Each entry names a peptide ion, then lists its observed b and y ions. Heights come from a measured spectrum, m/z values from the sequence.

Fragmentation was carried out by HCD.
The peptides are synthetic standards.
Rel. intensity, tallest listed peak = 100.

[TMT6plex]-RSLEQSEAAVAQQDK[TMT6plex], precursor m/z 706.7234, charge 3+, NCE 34
193.639 2 b_1 2+
237.155 2 b_2 2+
246.155 1 y_2 2+
358.219 13 b_4 2+
376.276 59 y_1
386.271 3 b_1
422.248 12 b_5 2+
465.764 15 b_6 2+
473.303 2 b_2
491.303 29 y_2
530.285 100 b_7 2+
565.804 83 b_8 2+
586.387 2 b_3
601.322 52 b_9 2+
619.361 28 y_3
650.857 9 b_10 2+
686.375 3 b_11 2+
715.430 9 b_4
747.420 16 y_4
818.457 28 y_5
843.489 4 b_5
917.525 5 y_6
930.521 4 b_6
988.562 3 y_7
1059.563 22 b_7
1130.600 12 b_8
1201.637 20 b_9
1300.706 6 b_10
1371.743 3 b_11
1499.802 1 b_12

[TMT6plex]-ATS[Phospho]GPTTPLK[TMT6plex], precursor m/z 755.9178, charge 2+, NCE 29
301.207 38 b_1
376.276 63 y_1
402.255 29 b_2
489.360 5 y_2
569.253 4 b_3
586.413 100 y_3
626.275 4 b_4
885.561 20 y_6
942.582 63 y_7
1135.560 5 b_9

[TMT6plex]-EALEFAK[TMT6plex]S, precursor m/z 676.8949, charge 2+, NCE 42
359.213 100 b_1
430.250 85 b_2
463.308 34 y_2
534.345 32 y_3
543.334 53 b_3
624.374 6 b_7 2+
672.377 94 b_4
681.413 35 y_4
810.456 18 y_5
819.445 41 b_5
890.482 25 b_6
923.540 9 y_6
994.577 12 y_7

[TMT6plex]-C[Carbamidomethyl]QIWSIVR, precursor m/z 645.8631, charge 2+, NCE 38
175.119 100 y_1
274.187 9 y_2
387.271 5 y_3
390.201 38 b_1
474.303 14 y_4
518.259 44 b_2
631.344 72 b_3
660.383 22 y_5
773.467 15 y_6
817.423 26 b_4
901.525 25 y_7
904.455 66 b_5
1017.539 21 b_6
1116.607 17 b_7

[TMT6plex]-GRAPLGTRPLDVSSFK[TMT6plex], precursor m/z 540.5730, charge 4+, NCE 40
222.150 42 b_2 2+
257.669 5 b_3 2+
262.176 4 y_2 2+
287.192 4 b_1
305.692 1 y_3 2+
306.195 2 b_4 2+
346.884 5 b_8 3+
362.737 4 b_5 2+
376.276 63 y_1
379.235 1 b_9 3+
391.248 4 b_6 2+
416.929 5 b_10 3+
441.772 6 b_7 2+
443.293 5 b_2
455.272 100 b_11 3+
488.295 2 b_12 3+
514.330 2 b_3
517.305 6 b_13 3+
519.822 6 b_8 2+
523.344 46 y_2
546.316 5 b_14 3+
568.349 5 b_9 2+
595.339 2 b_15 3+
610.376 42 y_3
611.383 12 b_4
624.891 5 b_10 2+
639.374 4 y_9 2+
682.404 36 b_11 2+
689.898 2 y_10 2+
697.408 47 y_4
718.409 19 y_11 2+
731.938 4 b_12 2+
774.951 10 y_12 2+
775.454 12 b_13 2+
796.477 46 y_5
818.970 7 b_14 2+
823.477 18 y_13 2+
858.996 6 y_14 2+
892.504 7 b_15 2+
911.504 7 y_6
1121.640 7 y_8

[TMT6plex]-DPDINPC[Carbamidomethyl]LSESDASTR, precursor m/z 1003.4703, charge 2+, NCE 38
175.119 18 y_1
276.167 4 y_2
345.197 100 b_1
363.199 5 y_3
434.236 80 y_4
549.263 4 y_5
557.277 86 b_3
611.772 2 y_11 2+
636.295 16 y_6
670.361 16 b_4
765.337 4 y_7
784.404 39 b_5
852.369 8 y_8
965.453 6 y_9
1041.487 5 b_7
1125.484 3 y_10
1154.571 3 b_8
1222.537 33 y_11
1336.580 12 y_12
1449.664 19 y_13
1661.744 20 y_15

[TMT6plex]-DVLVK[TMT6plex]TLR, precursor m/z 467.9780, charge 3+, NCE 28
175.119 100 y_1
288.203 5 y_2
345.197 28 b_1
389.251 4 y_3
444.266 22 b_2
479.834 11 y_6 2+
507.342 63 b_5 2+
529.368 44 y_7 2+
557.350 22 b_3
557.865 66 b_6 2+
614.407 71 b_7 2+

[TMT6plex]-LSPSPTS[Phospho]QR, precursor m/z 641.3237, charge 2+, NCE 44
175.119 96 y_1
303.178 26 y_2
343.254 100 b_1
430.286 90 b_2
614.371 94 b_4
812.472 2 b_6

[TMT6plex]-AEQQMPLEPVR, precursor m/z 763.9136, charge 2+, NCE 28
175.119 50 y_1
301.207 25 b_1
371.240 100 y_3
430.250 50 b_2
686.367 50 b_4
710.420 50 y_6
817.408 75 b_5
1156.587 75 b_8

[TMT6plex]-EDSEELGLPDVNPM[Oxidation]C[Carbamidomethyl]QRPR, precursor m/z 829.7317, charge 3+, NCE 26
175.119 14 y_1
272.172 26 y_2
278.669 3 y_4 2+
358.685 4 y_5 2+
359.213 10 b_1
428.273 3 y_3
474.240 32 b_2
480.729 6 y_7 2+
537.750 2 y_8 2+
561.272 7 b_3
587.284 26 y_9 2+
690.314 21 b_4
693.324 6 y_11 2+
716.362 6 y_5
819.357 65 b_5
834.919 3 y_14 2+
932.441 29 b_6
960.450 4 y_7
989.462 100 b_7
1007.478 4 y_17 2+
1064.991 2 y_18 2+
1102.547 51 b_8
1314.626 25 b_10
1413.695 4 b_11
1527.738 3 b_12

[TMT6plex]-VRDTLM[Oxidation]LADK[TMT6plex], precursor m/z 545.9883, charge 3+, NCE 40
243.174 10 b_2 2+
281.674 1 y_3 2+
300.687 53 b_3 2+
329.239 6 b_1
338.216 1 y_4 2+
351.211 23 b_4 2+
376.276 100 y_1
407.753 19 b_5 2+
481.271 21 b_6 2+
485.340 3 b_2
491.303 67 y_2
537.813 4 b_7 2+
562.340 95 y_3
573.331 2 b_8 2+
600.367 8 b_3
630.845 4 b_9 2+
675.424 39 y_4
701.414 9 b_4
814.498 12 b_5
822.459 2 y_5
961.534 3 b_6

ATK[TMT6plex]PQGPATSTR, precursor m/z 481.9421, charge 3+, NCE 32
173.092 3 b_2
175.119 17 y_1
316.672 13 y_6 2+
363.199 6 y_3
406.745 3 b_6 2+
457.738 40 y_9 2+
464.246 15 y_4
530.350 66 b_3
535.283 15 y_5
632.336 45 y_6
636.367 12 y_10 2+
689.358 100 y_7
755.461 3 b_5
812.483 5 b_6
817.416 29 y_8
914.469 28 y_9